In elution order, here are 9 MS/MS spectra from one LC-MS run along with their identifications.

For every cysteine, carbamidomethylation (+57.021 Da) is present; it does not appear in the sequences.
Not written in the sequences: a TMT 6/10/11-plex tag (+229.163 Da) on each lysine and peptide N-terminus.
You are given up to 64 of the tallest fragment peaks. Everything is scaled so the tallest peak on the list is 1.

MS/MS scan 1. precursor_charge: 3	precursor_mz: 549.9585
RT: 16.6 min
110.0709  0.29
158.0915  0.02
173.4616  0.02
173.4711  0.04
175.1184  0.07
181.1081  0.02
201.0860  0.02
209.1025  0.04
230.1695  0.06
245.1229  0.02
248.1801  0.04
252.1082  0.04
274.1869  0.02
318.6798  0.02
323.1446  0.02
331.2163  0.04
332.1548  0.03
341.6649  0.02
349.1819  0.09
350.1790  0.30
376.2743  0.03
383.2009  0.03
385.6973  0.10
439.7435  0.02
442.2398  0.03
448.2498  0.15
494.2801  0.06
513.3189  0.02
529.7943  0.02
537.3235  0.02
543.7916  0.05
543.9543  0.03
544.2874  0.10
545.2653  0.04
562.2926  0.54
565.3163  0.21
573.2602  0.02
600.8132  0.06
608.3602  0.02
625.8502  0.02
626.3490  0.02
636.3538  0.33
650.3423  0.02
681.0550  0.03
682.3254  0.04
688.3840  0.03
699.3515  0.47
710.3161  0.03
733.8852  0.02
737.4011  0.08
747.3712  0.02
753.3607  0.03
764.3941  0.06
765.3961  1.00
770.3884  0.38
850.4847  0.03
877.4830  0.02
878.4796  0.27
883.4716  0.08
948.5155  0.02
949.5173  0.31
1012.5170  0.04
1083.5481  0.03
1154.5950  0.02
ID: TYAAEIAHNVSSR (99%)
Calculated mass: 1646.8579 Da
Error: -2.6 ppm
Matched intensity: 91%
Peaks accounted for:
H immonium 110.0709
y1-NH3 158.0915
y1 175.1184
AH-CO internal 181.1081
AE internal 201.0860
AH internal 209.1025
tag ion 230.1695
y2-NH3 245.1229
HN internal 252.1082
AHN internal 323.1446
b1 331.2163
y3-NH3 332.1548
y6-NH3²⁺ 341.6649
y3 349.1819
y6²⁺ 350.1790
y7²⁺ 385.6973
y8²⁺ 442.2398
y4 448.2498
b2 494.2801
a3 537.3235
b8²⁺ 543.7916
prec-H2O³⁺ 543.9543
prec-NH3³⁺ 544.2874
y5-NH3 545.2653
y5 562.2926
b3 565.3163
b9²⁺ 600.8132
a4 608.3602
b4 636.3538
b10²⁺ 650.3423
y6-NH3 682.3254
y6 699.3515
a5 737.4011
y7-NH3 753.3607
b5 765.3961
y7 770.3884
a6 850.4847
b6 878.4796
y8 883.4716
b7 949.5173
y9 1012.5170
y10 1083.5481
y11 1154.5950

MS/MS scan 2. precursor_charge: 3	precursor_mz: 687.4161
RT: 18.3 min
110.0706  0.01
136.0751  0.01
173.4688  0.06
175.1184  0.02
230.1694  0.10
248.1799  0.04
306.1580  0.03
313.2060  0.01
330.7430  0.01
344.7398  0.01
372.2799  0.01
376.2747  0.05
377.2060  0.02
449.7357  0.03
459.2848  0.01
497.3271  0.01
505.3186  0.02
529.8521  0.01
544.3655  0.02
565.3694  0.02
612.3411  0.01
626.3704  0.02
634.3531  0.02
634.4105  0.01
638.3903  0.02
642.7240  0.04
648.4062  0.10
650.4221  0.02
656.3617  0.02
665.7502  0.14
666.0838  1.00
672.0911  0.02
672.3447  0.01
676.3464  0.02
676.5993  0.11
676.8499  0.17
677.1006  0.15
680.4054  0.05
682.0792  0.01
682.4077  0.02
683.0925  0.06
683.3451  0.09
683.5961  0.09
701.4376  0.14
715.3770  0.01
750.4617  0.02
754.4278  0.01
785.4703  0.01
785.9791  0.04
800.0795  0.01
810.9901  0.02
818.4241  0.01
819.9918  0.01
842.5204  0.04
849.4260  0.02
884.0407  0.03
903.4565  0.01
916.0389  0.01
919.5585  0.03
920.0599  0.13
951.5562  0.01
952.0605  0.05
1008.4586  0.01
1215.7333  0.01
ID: M(ox)LAEAGLAKPVEK (90%)
Calculated mass: 2059.2320 Da
Error: -2.7 ppm
Matched intensity: 47%
Peaks accounted for:
tag ion 230.1694
y1 376.2747
b1 377.2060
b3-CH4SO 497.3271
y2 505.3186
y5²⁺ 529.8521
y6²⁺ 565.3694
b4-CH4SO 626.3704
y8²⁺ 650.4221
prec-CH4SO³⁺ 666.0838
b9²⁺ 680.4054
y4 701.4376
y10²⁺ 750.4617
b6-CH4SO 754.4278
y11²⁺ 785.9791
b6 818.4241
y12²⁺ 842.5204

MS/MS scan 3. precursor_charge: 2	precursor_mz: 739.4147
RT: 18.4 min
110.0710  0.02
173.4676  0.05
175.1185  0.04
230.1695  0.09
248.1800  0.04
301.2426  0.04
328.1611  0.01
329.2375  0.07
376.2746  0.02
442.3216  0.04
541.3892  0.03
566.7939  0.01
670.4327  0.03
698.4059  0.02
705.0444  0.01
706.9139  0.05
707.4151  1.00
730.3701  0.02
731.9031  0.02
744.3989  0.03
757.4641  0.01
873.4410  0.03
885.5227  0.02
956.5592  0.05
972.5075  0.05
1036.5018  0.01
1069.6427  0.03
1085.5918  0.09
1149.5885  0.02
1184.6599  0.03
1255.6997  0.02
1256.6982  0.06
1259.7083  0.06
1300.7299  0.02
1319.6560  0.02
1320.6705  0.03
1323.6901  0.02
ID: VIVESQALSM(ox)R (99%)
Calculated mass: 1476.8173 Da
Error: -1.7 ppm
Matched intensity: 76%
Peaks accounted for:
y1 175.1185
tag ion 230.1695
a1 301.2426
b1 329.2375
b2 442.3216
b3 541.3892
b4 670.4327
prec-CH4SO²⁺ 707.4151
y7-CH4SO 744.3989
b5 757.4641
y8-CH4SO 873.4410
b6 885.5227
b7 956.5592
y9-CH4SO 972.5075
y9 1036.5018
b8 1069.6427
y10-CH4SO 1085.5918
y10 1149.5885

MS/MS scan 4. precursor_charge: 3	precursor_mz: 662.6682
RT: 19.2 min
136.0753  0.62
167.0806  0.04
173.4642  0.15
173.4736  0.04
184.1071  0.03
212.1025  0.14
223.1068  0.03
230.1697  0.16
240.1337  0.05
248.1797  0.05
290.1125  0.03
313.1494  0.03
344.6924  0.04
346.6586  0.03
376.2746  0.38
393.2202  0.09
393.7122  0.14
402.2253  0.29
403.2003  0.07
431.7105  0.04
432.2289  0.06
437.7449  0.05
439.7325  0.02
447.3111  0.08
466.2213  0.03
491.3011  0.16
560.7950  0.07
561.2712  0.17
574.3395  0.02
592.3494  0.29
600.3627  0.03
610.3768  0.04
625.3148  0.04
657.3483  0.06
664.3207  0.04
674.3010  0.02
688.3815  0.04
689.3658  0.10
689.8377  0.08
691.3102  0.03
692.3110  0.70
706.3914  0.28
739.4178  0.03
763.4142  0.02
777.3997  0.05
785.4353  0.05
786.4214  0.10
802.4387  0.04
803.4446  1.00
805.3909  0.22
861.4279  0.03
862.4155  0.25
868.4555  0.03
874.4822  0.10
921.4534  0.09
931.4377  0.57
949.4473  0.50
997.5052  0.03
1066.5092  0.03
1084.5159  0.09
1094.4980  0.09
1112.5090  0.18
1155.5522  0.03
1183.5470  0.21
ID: SDEMIGSYAPNTDK (99%)
Calculated mass: 1984.9818 Da
Error: +0.5 ppm
Matched intensity: 85%
Peaks accounted for:
Y immonium 136.0753
PN-CO internal 184.1071
PN internal 212.1025
tag ion 230.1697
PNT internal 313.1494
y4-H2O²⁺ 344.6924
y1 376.2746
y5-H2O²⁺ 393.2202
y5-NH3²⁺ 393.7122
y5²⁺ 402.2253
b2 432.2289
y6²⁺ 437.7449
y2 491.3011
b3 561.2712
y3-H2O 574.3395
y3 592.3494
b4-H2O 674.3010
y4-H2O 688.3815
y4-NH3 689.3658
b4 692.3110
y4 706.3914
a5 777.3997
y5-H2O 785.4353
y5-NH3 786.4214
y5 803.4446
b5 805.3909
b6 862.4155
y6 874.4822
a7 921.4534
b7-H2O 931.4377
b7 949.4473
a8 1084.5159
b8-H2O 1094.4980
b8 1112.5090
a9 1155.5522
b9 1183.5470

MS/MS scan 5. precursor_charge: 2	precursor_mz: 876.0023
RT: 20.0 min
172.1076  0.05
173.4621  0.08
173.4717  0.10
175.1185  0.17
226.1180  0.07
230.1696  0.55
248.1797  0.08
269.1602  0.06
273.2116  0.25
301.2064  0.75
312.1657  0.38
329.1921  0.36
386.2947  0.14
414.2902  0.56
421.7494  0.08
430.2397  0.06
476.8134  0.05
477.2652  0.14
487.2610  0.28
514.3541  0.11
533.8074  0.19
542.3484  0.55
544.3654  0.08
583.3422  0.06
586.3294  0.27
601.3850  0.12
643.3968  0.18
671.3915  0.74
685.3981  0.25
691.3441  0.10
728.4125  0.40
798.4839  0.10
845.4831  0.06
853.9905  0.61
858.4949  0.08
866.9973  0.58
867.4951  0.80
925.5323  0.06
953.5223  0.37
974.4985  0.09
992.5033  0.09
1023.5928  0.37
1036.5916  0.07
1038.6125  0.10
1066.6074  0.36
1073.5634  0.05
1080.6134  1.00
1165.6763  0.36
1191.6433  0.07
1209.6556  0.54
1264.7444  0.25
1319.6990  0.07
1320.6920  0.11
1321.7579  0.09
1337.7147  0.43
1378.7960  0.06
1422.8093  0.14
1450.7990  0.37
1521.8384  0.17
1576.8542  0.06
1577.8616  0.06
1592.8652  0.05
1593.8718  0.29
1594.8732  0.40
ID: ALQEGPQIVVGTPGR (99%)
Calculated mass: 1749.9940 Da
Error: -2.3 ppm
Matched intensity: 79%
Peaks accounted for:
y1 175.1185
PQ internal 226.1180
tag ion 230.1696
a1 273.2116
b1 301.2064
y3-NH3 312.1657
y3 329.1921
a2 386.2947
b2 414.2902
y4 430.2397
y5 487.2610
a3 514.3541
b3 542.3484
y6 586.3294
a4 643.3968
b4 671.3915
y7 685.3981
b5 728.4125
y8 798.4839
prec-H2O²⁺ 866.9973
prec-NH3²⁺ 867.4951
a7 925.5323
b7 953.5223
y10 1023.5928
a8 1038.6125
b8 1066.6074
y11 1080.6134
b9 1165.6763
y12-H2O 1191.6433
y12 1209.6556
b10 1264.7444
y13-H2O 1319.6990
y13-NH3 1320.6920
b11 1321.7579
y13 1337.7147
b12 1422.8093
y14 1450.7990

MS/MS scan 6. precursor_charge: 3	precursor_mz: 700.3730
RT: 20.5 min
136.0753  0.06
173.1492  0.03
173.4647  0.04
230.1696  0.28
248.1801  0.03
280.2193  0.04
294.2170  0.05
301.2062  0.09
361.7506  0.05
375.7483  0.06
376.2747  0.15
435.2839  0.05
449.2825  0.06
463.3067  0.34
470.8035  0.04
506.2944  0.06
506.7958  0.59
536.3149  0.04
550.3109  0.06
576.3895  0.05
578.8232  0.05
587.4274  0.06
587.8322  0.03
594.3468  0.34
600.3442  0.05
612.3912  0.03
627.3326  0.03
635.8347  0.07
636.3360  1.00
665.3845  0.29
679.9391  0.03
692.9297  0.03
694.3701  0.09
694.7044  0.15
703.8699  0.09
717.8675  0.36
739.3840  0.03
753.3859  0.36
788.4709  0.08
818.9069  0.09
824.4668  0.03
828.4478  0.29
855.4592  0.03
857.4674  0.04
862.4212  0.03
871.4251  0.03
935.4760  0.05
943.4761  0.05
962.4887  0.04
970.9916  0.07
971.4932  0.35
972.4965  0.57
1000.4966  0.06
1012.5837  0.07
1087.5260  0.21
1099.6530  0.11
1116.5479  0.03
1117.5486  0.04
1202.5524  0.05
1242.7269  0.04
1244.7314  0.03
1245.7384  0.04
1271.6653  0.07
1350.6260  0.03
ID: KYFDSGDYAMSK (99%)
Calculated mass: 2098.1014 Da
Error: -2.0 ppm
Matched intensity: 68%
Peaks accounted for:
Y immonium 136.0753
tag ion 230.1696
b1²⁺ 294.2170
b2²⁺ 375.7483
y1 376.2747
b3²⁺ 449.2825
y2 463.3067
b4²⁺ 506.7958
b5²⁺ 550.3109
b6²⁺ 578.8232
b1 587.4274
y3 594.3468
b7-H2O²⁺ 627.3326
b7²⁺ 636.3360
y4 665.3845
prec-H2O³⁺ 694.3701
prec-H2O³⁺ isotope 694.7044
b8²⁺ 717.8675
b9²⁺ 753.3859
b10²⁺ 818.9069
y5 828.4478
b11²⁺ 862.4212
y6 943.4761
y7 1000.4966
b4 1012.5837
y8 1087.5260
y9 1202.5524
b7 1271.6653

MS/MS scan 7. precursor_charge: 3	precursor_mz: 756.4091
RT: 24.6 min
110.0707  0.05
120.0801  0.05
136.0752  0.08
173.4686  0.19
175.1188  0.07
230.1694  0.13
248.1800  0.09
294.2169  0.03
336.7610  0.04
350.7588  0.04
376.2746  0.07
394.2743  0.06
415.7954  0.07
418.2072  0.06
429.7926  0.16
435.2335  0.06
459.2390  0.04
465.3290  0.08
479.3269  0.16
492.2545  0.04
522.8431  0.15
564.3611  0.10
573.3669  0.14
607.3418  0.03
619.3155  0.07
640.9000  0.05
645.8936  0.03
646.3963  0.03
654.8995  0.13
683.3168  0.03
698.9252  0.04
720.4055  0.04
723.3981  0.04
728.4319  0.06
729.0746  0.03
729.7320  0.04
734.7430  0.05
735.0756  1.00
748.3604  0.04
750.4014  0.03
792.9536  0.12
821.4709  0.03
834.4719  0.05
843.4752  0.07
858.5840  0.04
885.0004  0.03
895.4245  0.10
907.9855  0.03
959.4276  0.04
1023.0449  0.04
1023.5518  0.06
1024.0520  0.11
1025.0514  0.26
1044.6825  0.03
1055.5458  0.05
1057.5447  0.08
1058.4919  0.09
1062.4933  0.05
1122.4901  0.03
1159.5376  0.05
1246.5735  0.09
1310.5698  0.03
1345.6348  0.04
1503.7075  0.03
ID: KISAVSTYFETM(ox)PYR (99%)
Calculated mass: 2266.2073 Da
Error: -0.8 ppm
Matched intensity: 67%
Peaks accounted for:
F immonium 120.0801
Y immonium 136.0752
y1 175.1188
tag ion 230.1694
b1²⁺ 294.2169
b2²⁺ 350.7588
b3²⁺ 394.2743
y3-NH3 418.2072
b4²⁺ 429.7926
y3 435.2335
b5²⁺ 479.3269
b6²⁺ 522.8431
b7-H2O²⁺ 564.3611
b7²⁺ 573.3669
y5-CH4SO 619.3155
b8-H2O²⁺ 645.8936
b8-H2O²⁺ isotope 646.3963
b8²⁺ 654.8995
y5 683.3168
b9²⁺ 728.4319
prec-CH4SO³⁺ 735.0756
y6-CH4SO 748.3604
prec-H2O³⁺ 750.4014
b10²⁺ 792.9536
b11-H2O²⁺ 834.4719
b11²⁺ 843.4752
b4 858.5840
y7-CH4SO 895.4245
b12-H2O²⁺ 907.9855
y7 959.4276
b6 1044.6825
y8-CH4SO 1058.4919
y8 1122.4901
y9-CH4SO 1159.5376
y10-CH4SO 1246.5735
y10 1310.5698
y11-CH4SO 1345.6348
y13-CH4SO 1503.7075

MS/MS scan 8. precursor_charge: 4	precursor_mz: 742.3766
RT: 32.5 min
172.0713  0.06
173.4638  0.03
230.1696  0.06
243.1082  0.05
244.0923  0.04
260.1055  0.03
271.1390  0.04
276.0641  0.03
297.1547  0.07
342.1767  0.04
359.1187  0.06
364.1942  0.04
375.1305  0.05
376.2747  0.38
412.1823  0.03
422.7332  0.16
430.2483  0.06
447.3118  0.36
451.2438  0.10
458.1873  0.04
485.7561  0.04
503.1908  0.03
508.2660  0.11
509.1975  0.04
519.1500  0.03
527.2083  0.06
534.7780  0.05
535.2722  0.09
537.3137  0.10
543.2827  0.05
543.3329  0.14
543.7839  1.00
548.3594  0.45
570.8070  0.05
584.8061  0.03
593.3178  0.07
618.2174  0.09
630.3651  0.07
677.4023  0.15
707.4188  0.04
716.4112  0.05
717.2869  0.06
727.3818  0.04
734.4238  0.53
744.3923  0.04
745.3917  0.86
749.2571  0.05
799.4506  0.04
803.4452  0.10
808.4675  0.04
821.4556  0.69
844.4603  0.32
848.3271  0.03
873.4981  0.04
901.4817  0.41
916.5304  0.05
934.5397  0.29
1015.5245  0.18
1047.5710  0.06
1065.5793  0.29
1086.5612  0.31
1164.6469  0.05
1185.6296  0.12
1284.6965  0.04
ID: AEISDVGNAVVDGADCVMLSGETAK (99%)
Calculated mass: 2965.4778 Da
Error: -0.2 ppm
Matched intensity: 71%
Peaks accounted for:
GN internal 172.0713
tag ion 230.1696
GNA internal 243.1082
DGA internal 244.0923
CV internal 260.1055
VGN internal 271.1390
DC internal 276.0641
VGNA internal 342.1767
DGAD internal 359.1187
DCV internal 375.1305
y1 376.2747
b2 430.2483
y2 447.3118
b3 543.3329
y3 548.3594
b4 630.3651
y4 677.4023
y5-H2O 716.4112
b5-H2O 727.3818
y5 734.4238
b5 745.3917
y6-H2O 803.4452
y6 821.4556
b6 844.4603
b7 901.4817
y7-H2O 916.5304
y7 934.5397
b8 1015.5245
y8-H2O 1047.5710
y8 1065.5793
b9 1086.5612
y9 1164.6469
b10 1185.6296
b11 1284.6965

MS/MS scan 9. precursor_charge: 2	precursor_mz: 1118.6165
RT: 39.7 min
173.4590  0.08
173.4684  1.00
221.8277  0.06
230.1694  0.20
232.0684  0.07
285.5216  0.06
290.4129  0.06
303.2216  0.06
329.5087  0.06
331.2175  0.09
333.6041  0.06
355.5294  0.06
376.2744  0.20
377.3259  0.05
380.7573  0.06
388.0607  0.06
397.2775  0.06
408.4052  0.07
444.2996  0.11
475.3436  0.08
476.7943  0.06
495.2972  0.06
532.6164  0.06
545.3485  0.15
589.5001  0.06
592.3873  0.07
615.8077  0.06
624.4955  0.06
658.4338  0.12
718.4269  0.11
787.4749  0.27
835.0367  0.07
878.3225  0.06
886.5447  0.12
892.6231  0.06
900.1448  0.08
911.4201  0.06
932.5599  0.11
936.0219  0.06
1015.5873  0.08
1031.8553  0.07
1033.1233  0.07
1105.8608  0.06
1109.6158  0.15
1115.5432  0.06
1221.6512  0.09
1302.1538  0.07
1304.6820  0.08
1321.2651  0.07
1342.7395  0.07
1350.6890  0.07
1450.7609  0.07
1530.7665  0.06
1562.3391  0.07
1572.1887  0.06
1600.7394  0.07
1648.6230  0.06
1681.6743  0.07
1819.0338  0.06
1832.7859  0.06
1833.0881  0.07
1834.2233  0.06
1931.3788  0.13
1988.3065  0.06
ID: TITLEVESSDTIENVK (99%)
Calculated mass: 2235.2252 Da
Error: -3.0 ppm
Matched intensity: 34%
Peaks accounted for:
tag ion 230.1694
a1 303.2216
b1 331.2175
y1 376.2744
b2 444.2996
y2 475.3436
b3 545.3485
b4 658.4338
y4 718.4269
b5 787.4749
b6 886.5447
y6 932.5599
b7 1015.5873
prec-H2O²⁺ 1109.6158
y9 1221.6512
b10 1304.6820
y10 1350.6890

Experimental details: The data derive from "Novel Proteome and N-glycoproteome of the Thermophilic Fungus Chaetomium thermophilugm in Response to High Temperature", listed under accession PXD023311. The specimen is from Thermochaetoides thermophila. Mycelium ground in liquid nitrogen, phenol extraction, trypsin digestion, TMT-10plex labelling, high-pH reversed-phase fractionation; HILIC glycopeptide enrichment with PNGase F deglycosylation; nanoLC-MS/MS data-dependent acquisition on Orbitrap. Proteolytic enzyme: trypsin. Which instrument and fragmentation? Q Exactive Plus and HCD.